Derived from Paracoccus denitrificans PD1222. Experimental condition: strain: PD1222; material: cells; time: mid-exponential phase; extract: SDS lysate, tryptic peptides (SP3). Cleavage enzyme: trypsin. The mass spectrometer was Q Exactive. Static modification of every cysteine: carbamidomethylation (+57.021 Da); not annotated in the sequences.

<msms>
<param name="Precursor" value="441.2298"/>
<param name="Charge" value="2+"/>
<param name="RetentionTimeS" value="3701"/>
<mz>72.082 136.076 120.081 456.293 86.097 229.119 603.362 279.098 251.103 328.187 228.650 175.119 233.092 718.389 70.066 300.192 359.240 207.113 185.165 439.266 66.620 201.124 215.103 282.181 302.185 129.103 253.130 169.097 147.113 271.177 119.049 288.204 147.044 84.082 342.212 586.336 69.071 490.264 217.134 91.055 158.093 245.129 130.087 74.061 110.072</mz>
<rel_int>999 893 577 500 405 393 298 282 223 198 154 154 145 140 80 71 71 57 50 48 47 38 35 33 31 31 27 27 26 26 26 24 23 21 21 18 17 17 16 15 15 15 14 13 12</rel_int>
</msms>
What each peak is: y1 +R at 175.119, y2 +L at 288.204, y3 +A at 359.240, y4 +P at 456.293, y4(2+) at 228.650, y5 +F at 603.362, y5(2+) at 302.185, y6 +D at 718.389, b2 +YD at 279.098, y1-NH3 at 158.093, y2-NH3 at 271.177, y3-NH3 at 342.212, y4-NH3 at 439.266, y5-NH3 at 586.336, a2 at 251.103, int(PA) at 169.097, int(FP-CO) at 217.134, int(FP) at 245.129, int(PAL) at 282.181, Imm-P at 70.066, Imm-L/I at 86.097, Imm-F at 120.081, Imm-Y at 136.076
First choice: YDFPALR, 99%
Modifications: none
Precursor mass error: +0.8 ppm
Intensity explained: 64%
Cleavages seen: 6 of 6
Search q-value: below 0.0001
Species: Paracoccus denitrificans
Order taken from the database: none